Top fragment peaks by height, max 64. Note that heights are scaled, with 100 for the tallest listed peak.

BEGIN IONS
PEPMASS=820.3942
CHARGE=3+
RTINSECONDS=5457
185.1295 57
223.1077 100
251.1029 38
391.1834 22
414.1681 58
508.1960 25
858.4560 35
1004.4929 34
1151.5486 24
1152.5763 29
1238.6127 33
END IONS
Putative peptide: SYYISAAPDGPVSFGQLDSIEDK (strong)
Calculated mass: 2458.1540 Da; Mass error: +2.8 ppm; Share of listed intensity explained: 61%; Backbone bonds with an ion: 5 of 22; Observed mass: 2458.161 Da; Order not shown by the fragments: S1-Y2, I4-S13, G15-I20, E21-K23
Peak labels: 223.1077 = a2, 251.1029 = b2, 391.1834 = y3, 414.1681 = b3, 1004.4929 = y9, 1151.5486 = y10

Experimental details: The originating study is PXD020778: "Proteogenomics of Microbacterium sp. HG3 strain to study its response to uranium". Material from Microbacterium sp. was analysed. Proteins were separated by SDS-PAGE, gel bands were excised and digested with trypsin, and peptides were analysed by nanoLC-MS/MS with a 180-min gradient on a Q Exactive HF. Sample details: strain: HG3. The digestion used trypsin. The measurements were made on Q Exactive HF.